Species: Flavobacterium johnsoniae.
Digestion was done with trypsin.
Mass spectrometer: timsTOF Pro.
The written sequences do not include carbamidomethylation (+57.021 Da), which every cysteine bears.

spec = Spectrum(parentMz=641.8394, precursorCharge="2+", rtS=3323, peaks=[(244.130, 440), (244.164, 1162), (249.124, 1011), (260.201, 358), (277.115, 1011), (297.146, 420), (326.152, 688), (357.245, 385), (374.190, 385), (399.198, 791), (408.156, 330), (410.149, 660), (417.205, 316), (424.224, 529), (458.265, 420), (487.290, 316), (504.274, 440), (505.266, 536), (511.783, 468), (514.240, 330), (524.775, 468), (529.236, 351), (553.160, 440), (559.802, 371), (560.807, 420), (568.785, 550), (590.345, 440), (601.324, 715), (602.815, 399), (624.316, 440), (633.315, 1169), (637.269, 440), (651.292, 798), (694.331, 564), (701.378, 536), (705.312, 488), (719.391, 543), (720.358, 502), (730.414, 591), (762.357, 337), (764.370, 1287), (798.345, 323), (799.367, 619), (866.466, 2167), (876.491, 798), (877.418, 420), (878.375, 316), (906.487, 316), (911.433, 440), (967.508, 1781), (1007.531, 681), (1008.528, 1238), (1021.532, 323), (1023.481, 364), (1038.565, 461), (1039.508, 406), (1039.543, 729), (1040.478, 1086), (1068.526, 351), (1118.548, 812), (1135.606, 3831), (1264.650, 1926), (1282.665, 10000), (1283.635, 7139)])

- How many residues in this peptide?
  The peptide has 11 residues.

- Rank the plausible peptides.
  FPATFESDKIK
Probability: 0.99

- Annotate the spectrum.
  260.201 y2 | 399.198 b4-H2O | 568.785 b10 2+ | 590.345 y5 | 633.315 prec-NH3 2+ | 701.378 y6-H2O | 719.391 y6 | 762.357 b7-H2O | 866.466 y7 | 967.508 y8 | 1021.532 y9-NH3 | 1023.481 b9 | 1038.565 y9 | 1118.548 b10-H2O | 1135.606 y10 | 1282.665 prec

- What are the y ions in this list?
  y2, y5, y6, y7, y8, y9 and y10.

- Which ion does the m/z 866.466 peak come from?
  For m/z 866.466, the assignment is y7: the last 7 residues (FESDKIK), charge 1+.